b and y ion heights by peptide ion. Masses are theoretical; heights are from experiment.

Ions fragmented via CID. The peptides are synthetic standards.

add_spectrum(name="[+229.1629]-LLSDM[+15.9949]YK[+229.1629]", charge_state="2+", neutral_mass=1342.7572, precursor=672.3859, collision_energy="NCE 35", mz=np.array([343.254,376.276,456.338,543.370,686.374,888.433,968.496,1001.518]), intensity=np.array([50,100,50,25,100,50,25,50]), ann=["b(1)","y(1)","b(2)","b(3)","y(3)","y(5)","b(6)","y(6)"])

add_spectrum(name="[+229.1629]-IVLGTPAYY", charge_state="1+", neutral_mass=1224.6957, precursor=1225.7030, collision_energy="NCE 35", mz=np.array([343.254,442.323,513.234,555.407,612.428,614.282,671.304,713.476,784.388,881.566,883.456,1044.629]), intensity=np.array([3,20,5,31,31,1,6,100,2,30,5,81]), ann=["b(1)","b(2)","y(4)","b(3)","b(4)","y(5)","y(6)","b(5)","y(7)","b(7)","y(8)","b(8)"])

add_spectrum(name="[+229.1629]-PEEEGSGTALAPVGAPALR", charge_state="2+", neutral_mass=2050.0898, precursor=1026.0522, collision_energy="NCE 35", mz=np.array([456.266,527.330,584.352,585.308,683.420,714.351,771.372,780.473,851.510,858.404,915.426,964.594,1016.473,1035.631,1087.510,1136.679,1193.700,1200.595,1271.632,1280.732,1337.754,1368.684,1466.796,1467.753,1524.774,1595.811,1724.881,1763.901,1876.985]), intensity=np.array([42,4,13,33,2,41,15,95,47,18,12,24,22,15,30,13,20,52,100,13,63,2,34,31,7,46,4,2,8]), ann=["b(2)","y(5)","y(6)","b(3)","y(7)","b(4)","b(5)","y(8)","y(9)","b(6)","b(7)","y(10)","b(8)","y(11)","b(9)","y(12)","y(13)","b(10)","b(11)","y(14)","y(15)","b(12)","y(16)","b(13)","b(14)","b(15)","y(18)","b(17)","b(18)"])

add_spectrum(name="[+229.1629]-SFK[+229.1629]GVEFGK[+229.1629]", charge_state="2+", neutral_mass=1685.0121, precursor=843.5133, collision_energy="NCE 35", mz=np.array([317.202,376.276,433.297,439.779,464.271,489.313,553.834,580.366,611.882,627.368,655.879,685.416,709.408,808.477,821.529,865.498,878.550,977.618,1106.661,1222.756,1253.729,1310.751,1369.824]), intensity=np.array([7,17,27,1,11,5,12,99,17,10,6,57,51,11,53,81,19,36,100,40,36,13,21]), ann=["b(1)","y(1)","y(2)","b(4)++","b(2)","b(5)++","b(6)++","y(3)","y(7)++","b(7)++","b(8)++","y(8)++","y(4)","y(5)","b(3)","y(6)","b(4)","b(5)","b(6)","y(7)","b(7)","b(8)","y(8)"])

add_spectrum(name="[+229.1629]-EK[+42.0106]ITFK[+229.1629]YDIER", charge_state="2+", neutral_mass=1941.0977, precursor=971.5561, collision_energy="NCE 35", mz=np.array([304.162,359.213,417.246,529.318,532.273,600.335,624.392,642.402,650.859,695.336,705.924,707.401,743.450,763.437,792.453,819.979,884.500,890.518,1052.594,1199.662,1247.776,1300.710,1410.840,1413.794,1525.867,1583.899,1638.951,1767.993]), intensity=np.array([3,18,82,51,10,3,5,32,4,15,5,5,17,63,30,12,80,10,20,21,17,50,11,24,100,17,5,34]), ann=["y(2)","b(1)","y(3)","b(2)","y(4)","y(7)++","b(6)++","b(3)","y(8)++","y(5)","b(7)++","y(9)++","b(4)","b(8)++","y(10)++","b(9)++","b(10)++","b(5)","y(6)","y(7)","b(6)","y(8)","b(7)","y(9)","b(8)","y(10)","b(9)","b(10)"])

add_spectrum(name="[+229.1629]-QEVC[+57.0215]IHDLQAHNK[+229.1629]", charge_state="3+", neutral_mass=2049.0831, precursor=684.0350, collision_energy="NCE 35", mz=np.array([314.192,349.711,358.229,376.276,413.740,470.282,487.271,490.319,498.760,527.796,556.274,586.340,596.325,612.816,627.378,652.867,676.845,698.415,712.364,732.883,746.370,780.893,782.417,826.473,837.915,846.938,859.455,939.557,996.513,1054.584,1111.540,1191.643,1224.624,1352.683,1423.720]), intensity=np.array([12,8,5,22,3,45,11,54,17,14,100,8,15,45,71,37,44,42,58,3,12,15,11,16,13,18,24,19,7,8,22,2,4,3,2]), ann=["y(3)++","y(4)++","b(1)","y(1)","y(5)++","y(6)++","b(2)","y(2)","b(6)++","y(7)++","b(7)++","b(3)","y(8)++","b(8)++","y(3)","y(9)++","b(9)++","y(4)","b(10)++","y(10)++","b(4)","b(11)++","y(11)++","y(5)","b(12)++","y(12)++","b(5)","y(6)","b(6)","y(7)","b(7)","y(8)","b(8)","b(9)","b(10)"])

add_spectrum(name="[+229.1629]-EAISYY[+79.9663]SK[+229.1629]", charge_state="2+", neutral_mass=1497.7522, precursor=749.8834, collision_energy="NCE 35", mz=np.array([359.213,376.276,430.250,463.308,543.334,630.366,706.337,793.429,869.401,956.433,1036.459,1069.517,1123.491,1140.554]), intensity=np.array([30,10,51,9,73,20,13,6,23,100,6,24,5,29]), ann=["b(1)","y(1)","b(2)","y(2)","b(3)","b(4)","y(3)","b(5)","y(4)","y(5)","b(6)","y(6)","b(7)","y(7)"])

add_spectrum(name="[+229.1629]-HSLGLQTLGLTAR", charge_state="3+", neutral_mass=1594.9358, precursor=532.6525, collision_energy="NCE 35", mz=np.array([175.119,230.648,246.156,284.176,312.687,315.700,347.204,366.224,367.229,369.229,430.253,433.258,454.261,460.288,483.782,486.795,515.306,517.309,540.324,567.345,568.835,615.364,624.367,625.377,630.393,675.901,711.419,731.441,737.451,859.500,865.509,966.557]), intensity=np.array([2,1,3,2,8,2,11,2,3,13,5,43,3,16,59,2,3,100,5,6,30,1,10,13,20,7,2,27,14,7,4,1]), ann=["y(1)","y(4)++","y(2)","b(3)++","b(4)++","y(6)++","y(3)","y(7)++","b(1)","b(5)++","y(8)++","b(6)++","b(2)","y(4)","b(7)++","y(9)++","y(10)++","y(5)","b(8)++","b(3)","b(9)++","y(12)++","b(4)","b(10)++","y(6)","b(11)++","b(12)++","y(7)","b(5)","y(8)","b(6)","b(7)"])

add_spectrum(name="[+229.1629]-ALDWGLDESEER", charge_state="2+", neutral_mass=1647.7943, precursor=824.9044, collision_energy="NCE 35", mz=np.array([301.207,304.162,414.291,520.236,529.318,649.279,715.398,764.306,772.419,877.390,885.503,934.411,1000.530,1120.491,1129.573,1216.605,1235.517,1345.647,1348.602,1474.690]), intensity=np.array([12,18,10,19,99,53,10,4,9,2,12,13,56,100,19,4,13,15,9,10]), ann=["b(1)","y(2)","b(2)","y(4)","b(3)","y(5)","b(4)","y(6)","b(5)","y(7)","b(6)","y(8)","b(7)","y(9)","b(8)","b(9)","y(10)","b(10)","y(11)","b(11)"])

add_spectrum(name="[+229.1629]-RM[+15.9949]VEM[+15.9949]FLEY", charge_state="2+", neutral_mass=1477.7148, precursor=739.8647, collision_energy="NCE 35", mz=np.array([454.730,528.264,571.276,584.806,632.375,649.328,718.312,761.418,1168.606]), intensity=np.array([2,5,5,49,2,100,5,7,7]), ann=["b(5)++","b(6)++","y(4)","b(7)++","b(3)","b(8)++","y(5)","b(4)","b(7)"])